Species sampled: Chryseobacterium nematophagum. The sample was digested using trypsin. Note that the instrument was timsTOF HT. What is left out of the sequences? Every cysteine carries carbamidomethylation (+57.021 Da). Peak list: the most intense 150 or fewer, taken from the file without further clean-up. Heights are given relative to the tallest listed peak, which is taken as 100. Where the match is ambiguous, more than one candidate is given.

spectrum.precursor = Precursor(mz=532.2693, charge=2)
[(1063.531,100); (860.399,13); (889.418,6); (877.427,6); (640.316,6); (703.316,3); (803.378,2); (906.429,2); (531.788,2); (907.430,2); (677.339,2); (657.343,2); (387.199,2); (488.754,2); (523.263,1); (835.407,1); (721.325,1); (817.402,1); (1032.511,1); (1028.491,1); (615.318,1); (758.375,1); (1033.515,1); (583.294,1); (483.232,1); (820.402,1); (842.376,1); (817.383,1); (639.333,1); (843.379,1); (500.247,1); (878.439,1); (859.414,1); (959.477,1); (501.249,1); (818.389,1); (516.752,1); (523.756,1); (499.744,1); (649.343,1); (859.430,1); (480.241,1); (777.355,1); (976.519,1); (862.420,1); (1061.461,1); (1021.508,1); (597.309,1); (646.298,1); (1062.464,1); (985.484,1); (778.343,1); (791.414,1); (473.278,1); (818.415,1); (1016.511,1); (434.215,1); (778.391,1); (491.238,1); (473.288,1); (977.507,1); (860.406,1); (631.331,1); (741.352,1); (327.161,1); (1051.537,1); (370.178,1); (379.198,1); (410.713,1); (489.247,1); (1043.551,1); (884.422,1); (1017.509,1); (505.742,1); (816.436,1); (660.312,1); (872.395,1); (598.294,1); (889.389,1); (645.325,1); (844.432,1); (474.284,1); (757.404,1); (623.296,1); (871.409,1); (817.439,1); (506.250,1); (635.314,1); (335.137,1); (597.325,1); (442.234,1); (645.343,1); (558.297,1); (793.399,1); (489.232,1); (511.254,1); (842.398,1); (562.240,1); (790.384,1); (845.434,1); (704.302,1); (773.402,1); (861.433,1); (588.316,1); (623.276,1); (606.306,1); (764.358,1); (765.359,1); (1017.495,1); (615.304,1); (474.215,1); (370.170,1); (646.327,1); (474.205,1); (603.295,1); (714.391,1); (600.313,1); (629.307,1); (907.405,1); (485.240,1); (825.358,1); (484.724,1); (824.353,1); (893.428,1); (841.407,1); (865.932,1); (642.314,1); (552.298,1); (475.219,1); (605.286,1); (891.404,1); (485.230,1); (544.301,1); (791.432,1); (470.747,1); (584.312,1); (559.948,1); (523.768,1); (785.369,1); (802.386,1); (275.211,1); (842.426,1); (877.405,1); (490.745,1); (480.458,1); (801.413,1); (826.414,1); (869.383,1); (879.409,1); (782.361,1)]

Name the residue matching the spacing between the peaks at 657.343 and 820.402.
Subtraction gives 163.059, which matches the residue mass of tyrosine (Y) (163.063).

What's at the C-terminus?
Arginine (R).

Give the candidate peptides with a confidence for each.
SVGYGGRPDR
ID confidence: very strong, 99%

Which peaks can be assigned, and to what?
* 335.14 = int. GYGG
* 370.17 = y3-NH3
* 387.20 = y3
* 434.22 = int. YGGR
* 480.24 = y9-NH3++
* 488.75 = y9++
* 523.26 = prec-H2O++
* 523.76 = prec-NH3++
* 523.77 = prec-H2O++ M+1
* 583.29 = y5-NH3
* 639.33 = y6-H2O
* 640.32 = y6-NH3
* 649.34 = a7
* 657.34 = y6
* 660.31 = b7-NH3
* 677.34 = b7
* 803.38 = y7-NH3
* 820.40 = y7
* 859.41 = y8-H2O
* 860.40 = y8-NH3
* 871.41 = b9-H2O
* 872.40 = b9-NH3
* 877.43 = y8
* 889.42 = b9
* 959.48 = y9-NH3
* 1063.53 = prec

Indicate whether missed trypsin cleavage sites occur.
No, none.

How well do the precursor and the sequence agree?
Taking 532.2676 as the calculated m/z, the error equals +3.2 ppm.